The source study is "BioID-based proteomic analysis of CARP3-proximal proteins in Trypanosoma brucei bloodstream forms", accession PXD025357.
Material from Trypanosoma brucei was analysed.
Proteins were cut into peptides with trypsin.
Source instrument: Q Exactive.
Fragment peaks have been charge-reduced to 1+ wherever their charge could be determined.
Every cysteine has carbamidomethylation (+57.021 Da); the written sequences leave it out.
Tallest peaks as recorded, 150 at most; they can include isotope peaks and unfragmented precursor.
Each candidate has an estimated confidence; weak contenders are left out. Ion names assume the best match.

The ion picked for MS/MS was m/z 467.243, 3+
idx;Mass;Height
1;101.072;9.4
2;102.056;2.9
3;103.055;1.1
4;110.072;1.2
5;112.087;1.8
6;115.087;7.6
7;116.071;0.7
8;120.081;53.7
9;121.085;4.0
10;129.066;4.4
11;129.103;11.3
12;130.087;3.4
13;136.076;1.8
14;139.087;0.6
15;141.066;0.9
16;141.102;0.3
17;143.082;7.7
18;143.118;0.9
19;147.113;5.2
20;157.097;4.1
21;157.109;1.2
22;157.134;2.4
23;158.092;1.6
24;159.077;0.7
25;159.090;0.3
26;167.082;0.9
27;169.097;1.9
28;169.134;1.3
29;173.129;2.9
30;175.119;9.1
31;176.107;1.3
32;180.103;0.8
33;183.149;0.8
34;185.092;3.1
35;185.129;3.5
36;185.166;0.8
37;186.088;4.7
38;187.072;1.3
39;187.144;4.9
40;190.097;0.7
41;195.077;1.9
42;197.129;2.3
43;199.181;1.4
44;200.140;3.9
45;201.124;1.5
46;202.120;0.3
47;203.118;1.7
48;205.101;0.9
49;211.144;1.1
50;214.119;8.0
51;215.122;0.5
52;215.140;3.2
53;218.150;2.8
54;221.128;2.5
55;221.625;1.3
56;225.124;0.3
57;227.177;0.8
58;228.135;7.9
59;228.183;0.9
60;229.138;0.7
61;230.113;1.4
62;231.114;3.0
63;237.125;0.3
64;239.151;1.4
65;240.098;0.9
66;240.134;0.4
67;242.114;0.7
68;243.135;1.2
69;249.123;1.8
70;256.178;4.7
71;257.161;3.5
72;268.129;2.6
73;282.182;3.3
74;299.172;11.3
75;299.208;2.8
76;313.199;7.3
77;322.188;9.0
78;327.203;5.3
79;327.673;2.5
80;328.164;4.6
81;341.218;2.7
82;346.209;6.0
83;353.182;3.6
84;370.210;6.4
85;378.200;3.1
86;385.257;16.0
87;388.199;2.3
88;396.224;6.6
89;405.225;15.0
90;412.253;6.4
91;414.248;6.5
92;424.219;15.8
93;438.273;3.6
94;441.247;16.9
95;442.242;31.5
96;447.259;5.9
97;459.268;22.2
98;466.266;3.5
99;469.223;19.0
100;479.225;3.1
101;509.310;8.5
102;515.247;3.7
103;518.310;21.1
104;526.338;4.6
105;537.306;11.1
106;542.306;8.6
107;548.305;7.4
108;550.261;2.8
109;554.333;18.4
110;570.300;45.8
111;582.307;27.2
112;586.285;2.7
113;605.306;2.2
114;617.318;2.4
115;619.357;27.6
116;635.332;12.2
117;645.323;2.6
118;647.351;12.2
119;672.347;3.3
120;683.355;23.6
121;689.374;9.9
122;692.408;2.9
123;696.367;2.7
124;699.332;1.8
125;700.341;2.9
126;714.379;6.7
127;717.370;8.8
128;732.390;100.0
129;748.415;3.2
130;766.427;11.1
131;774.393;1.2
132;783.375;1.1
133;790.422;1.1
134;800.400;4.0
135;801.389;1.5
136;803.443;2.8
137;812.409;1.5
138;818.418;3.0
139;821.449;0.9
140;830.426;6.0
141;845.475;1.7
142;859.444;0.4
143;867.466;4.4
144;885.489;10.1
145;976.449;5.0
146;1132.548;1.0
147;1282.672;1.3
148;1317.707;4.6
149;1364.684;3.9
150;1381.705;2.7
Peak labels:
| m/z | ion |
|---|---|
| 175.119 | y1+ |
| 322.188 | y2+ |
| 469.223 | y3+ |
| 582.307 | y4+ |
| 683.355 | y5+ |
| 830.426 | y6+ |
| 256.178 | b2+ |
| 313.199 | b3+ |
| 442.242 | b4+ |
| 221.625 | b4++ |
| 570.300 | b5+ |
| 717.370 | b6+ |
| 818.418 | b7+ |
| 157.109 | y1-H2O+ |
| 158.092 | y1-NH3+ |
| 405.225 | y3-CH4SO+ |
| 518.310 | y4-CH4SO+ |
| 619.357 | y5-CH4SO+ |
| 766.427 | y6-CH4SO+ |
| 812.409 | y6-H2O+ |
| 239.151 | b2-NH3+ |
| 700.341 | b6-NH3+ |
| 800.400 | b7-H2O+ |
| 801.389 | b7-NH3+ |
| 228.183 | a2+ |
| 414.248 | a4+ |
| 542.306 | a5+ |
| 689.374 | a6+ |
| 790.422 | a7+ |
| 101.072 | immonium Q |
| 102.056 | immonium E |
| 112.087 | immonium R-NH3 |
| 120.081 | immonium F |
| 121.085 | immonium F isotope |
Assignment: RVGEQFTLM[Oxidation]FR
ID confidence: confident, 99%
Mods: oxidation on M9; Backbone bonds with an ion: 9 of 10; Neutral mass: 1398.707 Da; Residues the ladder does not order: R1-V2